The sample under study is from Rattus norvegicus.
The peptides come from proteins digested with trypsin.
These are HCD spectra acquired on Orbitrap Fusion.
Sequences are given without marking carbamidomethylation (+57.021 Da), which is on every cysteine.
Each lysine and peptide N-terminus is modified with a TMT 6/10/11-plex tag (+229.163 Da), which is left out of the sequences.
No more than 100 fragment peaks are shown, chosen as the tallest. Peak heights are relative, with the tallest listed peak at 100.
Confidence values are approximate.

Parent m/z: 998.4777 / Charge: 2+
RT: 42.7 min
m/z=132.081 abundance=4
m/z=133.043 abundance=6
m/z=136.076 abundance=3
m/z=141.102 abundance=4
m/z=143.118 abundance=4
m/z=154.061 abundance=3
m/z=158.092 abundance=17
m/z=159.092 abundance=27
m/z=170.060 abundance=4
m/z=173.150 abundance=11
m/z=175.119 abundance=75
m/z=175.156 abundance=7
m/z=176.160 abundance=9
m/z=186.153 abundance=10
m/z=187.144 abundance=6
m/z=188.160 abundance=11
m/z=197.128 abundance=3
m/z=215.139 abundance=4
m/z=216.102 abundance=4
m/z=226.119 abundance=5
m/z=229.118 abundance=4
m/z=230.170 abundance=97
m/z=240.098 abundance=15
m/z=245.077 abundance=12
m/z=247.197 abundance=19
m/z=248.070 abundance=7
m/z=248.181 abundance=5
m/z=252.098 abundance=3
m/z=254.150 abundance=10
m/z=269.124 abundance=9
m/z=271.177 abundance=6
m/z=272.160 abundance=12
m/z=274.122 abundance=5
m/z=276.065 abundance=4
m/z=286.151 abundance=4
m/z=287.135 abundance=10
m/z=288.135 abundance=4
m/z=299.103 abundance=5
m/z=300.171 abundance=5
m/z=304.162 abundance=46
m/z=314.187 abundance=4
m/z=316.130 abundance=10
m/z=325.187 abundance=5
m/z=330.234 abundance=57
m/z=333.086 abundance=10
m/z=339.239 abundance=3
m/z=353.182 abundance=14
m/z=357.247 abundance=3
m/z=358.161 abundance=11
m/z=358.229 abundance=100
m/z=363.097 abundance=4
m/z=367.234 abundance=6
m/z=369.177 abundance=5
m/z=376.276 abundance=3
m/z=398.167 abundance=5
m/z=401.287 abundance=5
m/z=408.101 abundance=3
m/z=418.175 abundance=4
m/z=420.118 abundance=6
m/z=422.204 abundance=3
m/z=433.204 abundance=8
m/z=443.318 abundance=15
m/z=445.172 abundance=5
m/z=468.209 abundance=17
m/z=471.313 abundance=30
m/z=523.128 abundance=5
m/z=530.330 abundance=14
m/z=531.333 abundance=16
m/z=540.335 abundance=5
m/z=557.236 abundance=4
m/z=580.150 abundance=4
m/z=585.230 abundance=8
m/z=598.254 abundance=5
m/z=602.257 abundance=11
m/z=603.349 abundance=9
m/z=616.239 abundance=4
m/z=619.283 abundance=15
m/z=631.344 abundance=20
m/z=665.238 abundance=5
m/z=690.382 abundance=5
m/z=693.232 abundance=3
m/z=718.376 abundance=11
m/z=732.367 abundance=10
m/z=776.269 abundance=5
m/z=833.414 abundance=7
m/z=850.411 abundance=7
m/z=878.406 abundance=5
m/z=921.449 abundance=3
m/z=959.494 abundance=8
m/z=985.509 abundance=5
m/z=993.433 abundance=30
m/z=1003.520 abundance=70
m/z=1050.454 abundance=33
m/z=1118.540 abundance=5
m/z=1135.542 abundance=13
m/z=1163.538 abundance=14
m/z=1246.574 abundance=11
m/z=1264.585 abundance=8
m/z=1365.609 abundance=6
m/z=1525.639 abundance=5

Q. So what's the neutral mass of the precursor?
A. That works out to 1994.941 Da: (m/z − 1.00728) × 2.

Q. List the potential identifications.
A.
  QICSCDGLTIWEER	99%

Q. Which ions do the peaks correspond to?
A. 358.229 = b1; 230.170 = whole tag; 175.119 = y1; 1003.520 = y8; 330.234 = a1; 304.162 = y2; 1050.454 = b7; 993.433 = b6; 471.313 = b2; 159.092 = W immonium; 631.344 = b3; 158.092 = y1-NH3; 619.283 = y4; 443.318 = a2; 1163.538 = b8; 1135.542 = a8; 272.160 = internal GLT; 718.376 = b4; 602.257 = y4-NH3; 1246.574 = b9-H2O; 316.130 = internal WE; 333.086 = internal CDG; 287.135 = y2-NH3; 254.150 = internal GLT-H2O; 732.367 = y5; 603.349 = a3; 433.204 = y3; 1264.585 = b9; 850.411 = a5; 248.070 = internal CS; 833.414 = y6; 187.144 = internal LT-CO; 420.118 = internal SCDG; 1365.609 = y11; 133.043 = C(cam) immonium; 274.122 = internal IC; 1525.639 = y12; 300.171 = internal IW; 523.128 = internal CSCD; 445.172 = internal WEE; 878.406 = b5; 985.509 = y8-H2O; 690.382 = a4; 1118.540 = y9; 215.139 = internal LT; 276.065 = internal CD; 288.135 = internal WE-CO; 286.151 = y2-H2O; 363.097 = internal SCD; 408.101 = internal CSC; 197.128 = internal LT-H2O

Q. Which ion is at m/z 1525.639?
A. m/z: 1525.639 | Ion: y12 | Description: the last 12 residues (CSCDGLTIWEER), charge 1+

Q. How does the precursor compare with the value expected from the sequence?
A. Calculation gives m/z 998.4769, hence an error of +0.8 ppm.